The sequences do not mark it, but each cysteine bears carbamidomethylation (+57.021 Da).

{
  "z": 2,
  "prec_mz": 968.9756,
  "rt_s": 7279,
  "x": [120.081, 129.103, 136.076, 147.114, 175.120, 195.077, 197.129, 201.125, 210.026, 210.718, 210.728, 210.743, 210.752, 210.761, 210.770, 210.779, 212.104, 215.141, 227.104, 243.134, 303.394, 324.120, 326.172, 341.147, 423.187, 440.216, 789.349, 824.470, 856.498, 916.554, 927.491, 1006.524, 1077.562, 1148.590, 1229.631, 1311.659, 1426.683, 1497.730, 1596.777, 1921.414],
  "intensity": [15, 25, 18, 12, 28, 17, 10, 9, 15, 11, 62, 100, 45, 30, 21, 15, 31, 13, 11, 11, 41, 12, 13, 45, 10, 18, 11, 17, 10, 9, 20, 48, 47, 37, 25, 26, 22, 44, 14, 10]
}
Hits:
#1 NPEVADYAAPIYELSER (prob. 0.99)
Modified residues: none
Calculated monoisotopic mass: 1935.9214 Da
Mass error: +7.9 ppm
Explained intensity: 48%
Bonds covered: 9 of 16
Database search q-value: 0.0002
Protein: Imaginal disk growth factor 6 (Idgf6, Q23997)
Residues: 263-279
Protein's organism: Drosophila melanogaster
Precursor neutral mass: 1935.937 Da
Fragment annotation:
* 136.076 = imm Y
* 175.120 = y1
* 195.077 = b2-17
* 201.125 = LS internal
* 212.104 = b2
* 215.141 = EL-28 internal
* 227.104 = PE internal
* 243.134 = EL internal
* 324.120 = b3-17
* 326.172 = PEV internal
* 341.147 = b3
* 423.187 = b4-17
* 440.216 = b4
* 789.349 = b7
* 1006.524 = y8
* 1077.562 = y9
* 1148.590 = y10
* 1311.659 = y11
* 1426.683 = y12
* 1497.730 = y13

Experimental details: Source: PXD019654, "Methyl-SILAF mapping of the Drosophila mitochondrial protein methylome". Species of origin: Drosophila melanogaster. The peptides result from digestion with trypsin. Fragmentation method: HCD.